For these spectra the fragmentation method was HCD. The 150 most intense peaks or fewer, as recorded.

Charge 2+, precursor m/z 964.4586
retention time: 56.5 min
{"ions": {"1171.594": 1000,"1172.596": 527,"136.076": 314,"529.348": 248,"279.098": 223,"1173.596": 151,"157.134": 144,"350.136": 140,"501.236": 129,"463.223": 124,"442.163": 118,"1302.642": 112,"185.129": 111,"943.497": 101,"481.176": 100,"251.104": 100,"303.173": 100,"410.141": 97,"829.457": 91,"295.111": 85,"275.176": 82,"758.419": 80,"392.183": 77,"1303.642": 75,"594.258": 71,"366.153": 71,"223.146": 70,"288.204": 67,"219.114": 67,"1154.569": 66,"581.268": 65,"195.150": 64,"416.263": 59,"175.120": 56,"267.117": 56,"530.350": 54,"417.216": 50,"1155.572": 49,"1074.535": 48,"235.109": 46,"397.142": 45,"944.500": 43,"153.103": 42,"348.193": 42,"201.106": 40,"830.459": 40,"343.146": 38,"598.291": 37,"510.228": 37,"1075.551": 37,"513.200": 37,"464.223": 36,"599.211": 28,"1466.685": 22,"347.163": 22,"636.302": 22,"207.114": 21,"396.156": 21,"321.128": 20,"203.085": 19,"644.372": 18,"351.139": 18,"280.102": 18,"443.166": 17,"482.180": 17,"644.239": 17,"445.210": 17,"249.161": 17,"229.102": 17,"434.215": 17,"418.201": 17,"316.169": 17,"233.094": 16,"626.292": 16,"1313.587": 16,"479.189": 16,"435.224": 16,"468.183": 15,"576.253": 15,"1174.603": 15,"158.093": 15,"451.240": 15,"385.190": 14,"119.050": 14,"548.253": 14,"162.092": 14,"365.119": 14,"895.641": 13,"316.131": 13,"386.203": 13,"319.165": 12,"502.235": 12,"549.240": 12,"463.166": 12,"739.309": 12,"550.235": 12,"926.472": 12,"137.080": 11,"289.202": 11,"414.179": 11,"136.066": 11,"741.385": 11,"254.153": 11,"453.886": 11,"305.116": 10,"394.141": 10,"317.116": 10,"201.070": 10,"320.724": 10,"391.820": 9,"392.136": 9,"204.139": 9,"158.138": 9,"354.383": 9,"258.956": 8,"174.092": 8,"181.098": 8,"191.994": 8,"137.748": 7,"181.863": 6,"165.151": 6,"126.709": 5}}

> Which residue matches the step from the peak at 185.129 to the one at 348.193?
The residue mass of tyrosine (Y) is 163.063, which matches the gap of 163.064.

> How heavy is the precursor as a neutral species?
1926.903 Da, where the mass equals 2 times (m/z − 1.00728).

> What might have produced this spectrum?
{"ALYDYMPMNANDLQLR": "99%"}

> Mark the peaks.
1171.594: y10+, 1172.596: y10+ isotope, 136.076: Imm-Y, 529.348: y4+, 279.098: YD internal, 1173.596: y10+ 2nd isotope, 157.134: a2+, 463.223: b4+, 442.163: YDY internal, 1302.642: y11+, 185.129: b2+, 943.497: y8+, 251.104: YD-CO internal, 410.141: DYM internal, 829.457: y7+, 295.111: YM internal, 758.419: y6+, 392.183: LYD internal, 1303.642: y11+ isotope, 288.204: y2+, 1154.569: y10-NH3+, 416.263: y3+, 175.120: y1+, 267.117: YM-CO internal, 530.350: y4+ isotope, 1155.572: y10-NH3+ isotope, 1074.535: y9+, 944.500: y8+ isotope, 348.193: b3+, 201.106: MP-CO internal, 830.459: y7+ isotope, 343.146: PMN internal, 598.291: a5+, 464.223: b4+ isotope, 644.372: y5+, 280.102: YD internal isotope, 443.166: YDY internal isotope, 445.210: b4-H2O+, 229.102: MP internal, 626.292: b5+, 435.224: a4+, 1174.603: y10+ 3rd isotope, 158.093: y1-NH3+, 739.309: b6-H2O+, 926.472: y8-NH3+, 137.080: Imm-Y isotope, 414.179: PMNA internal, 741.385: y6-NH3+, 158.138: a2+ isotope

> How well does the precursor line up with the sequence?
theoretical_mz=964.4557; error=+3.0 ppm.

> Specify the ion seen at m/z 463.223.
m/z 463.223 corresponds to b4+, i.e. the first 4 residues (ALYD), charge 1+.

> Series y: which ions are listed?
y1, y2, y3, y4, y5, y6, y7, y8, y9, y10 and y11.

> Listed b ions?
b2, b3, b4 and b5.